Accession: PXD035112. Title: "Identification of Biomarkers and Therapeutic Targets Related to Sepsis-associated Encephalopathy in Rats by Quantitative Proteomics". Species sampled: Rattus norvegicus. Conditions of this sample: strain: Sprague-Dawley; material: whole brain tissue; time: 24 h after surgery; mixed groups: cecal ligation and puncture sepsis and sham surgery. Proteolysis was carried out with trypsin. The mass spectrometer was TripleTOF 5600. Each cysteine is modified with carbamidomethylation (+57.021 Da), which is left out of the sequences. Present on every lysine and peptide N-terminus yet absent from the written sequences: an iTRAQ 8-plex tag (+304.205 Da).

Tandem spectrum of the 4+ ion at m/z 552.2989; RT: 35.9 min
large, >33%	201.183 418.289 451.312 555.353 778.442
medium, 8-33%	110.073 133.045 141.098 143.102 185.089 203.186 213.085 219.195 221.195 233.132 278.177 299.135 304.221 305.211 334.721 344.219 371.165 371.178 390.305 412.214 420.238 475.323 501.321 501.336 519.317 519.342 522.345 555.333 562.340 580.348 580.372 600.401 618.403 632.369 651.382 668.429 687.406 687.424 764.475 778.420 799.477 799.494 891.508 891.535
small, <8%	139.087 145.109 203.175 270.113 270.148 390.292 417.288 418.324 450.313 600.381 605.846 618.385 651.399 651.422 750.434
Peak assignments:
110.07	imm H
278.18	b2++
305.21	whole tag
334.72	b3++
390.31	a1
412.21	PSLN internal
418.29	b1
451.31	y1
555.35	b2
562.34	y2-H2O
580.37	y2
605.85	b8++
668.43	b3
799.48	b4
Matches: {"IHIMPSLNPDGFEK": "99%"}
PTMs: only the fixed ones
Chemical formula: C86[13C]14H160N24[15N]2O27S
Matched intensity: 36%
Bond coverage: 7 of 13
From protein: Carboxypeptidase E (Cpe, P15087)
Observed mass: 2205.166 Da